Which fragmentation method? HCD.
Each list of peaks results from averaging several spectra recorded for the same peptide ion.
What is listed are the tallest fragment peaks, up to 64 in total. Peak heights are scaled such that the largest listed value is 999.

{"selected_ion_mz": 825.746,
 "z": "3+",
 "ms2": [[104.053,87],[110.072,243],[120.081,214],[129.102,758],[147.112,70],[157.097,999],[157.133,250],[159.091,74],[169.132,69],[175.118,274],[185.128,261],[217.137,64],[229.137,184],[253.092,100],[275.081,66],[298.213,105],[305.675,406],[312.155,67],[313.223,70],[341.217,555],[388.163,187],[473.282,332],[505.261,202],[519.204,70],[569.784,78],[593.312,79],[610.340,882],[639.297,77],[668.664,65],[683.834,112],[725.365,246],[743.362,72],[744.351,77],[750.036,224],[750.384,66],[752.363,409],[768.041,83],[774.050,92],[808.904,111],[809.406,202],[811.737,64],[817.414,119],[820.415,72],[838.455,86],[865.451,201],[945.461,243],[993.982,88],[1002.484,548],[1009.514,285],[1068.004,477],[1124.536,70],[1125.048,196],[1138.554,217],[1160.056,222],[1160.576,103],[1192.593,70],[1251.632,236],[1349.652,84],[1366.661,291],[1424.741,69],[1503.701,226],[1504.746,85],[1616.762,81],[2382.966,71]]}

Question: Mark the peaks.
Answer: 175.12 y1, 473.28 y5, 610.34 y6, 305.68 y6++, 725.37 y7, 838.46 y8, 1009.51 y10, 505.26 y10++, 1138.55 y11, 569.78 y11++, 1251.63 y12, 1366.66 y13, 683.83 y13++, 1503.70 y14, 752.36 y14++, 808.90 y15++, 865.45 y16++, 945.46 y17++, 1002.48 y18++, 1068.00 y19++, 1124.54 y20++, 750.04 y20+++, 1160.06 y21++, 157.10 b1, 341.22 b3, 593.31 y6-NH3, 1349.65 y13-NH3, 743.36 y14-H2O++, 993.98 y18-NH3++, 129.10 a1, 313.22 a3, 157.13 int. AL-CO, 185.13 int. AL, 253.09 int. HD, 275.08 int. NC(cam), 388.16 int. NC(cam)L, 519.20 int. LMNC(cam), 104.05 imm M, 110.07 imm H, 809.41 y15++ isotope, 1160.58 y21++ isotope

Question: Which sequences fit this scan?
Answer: (carb)-LALMNC(cam)LLHDIEGNLDHGGAIR
Estimated probability: 99%
Next best: nothing close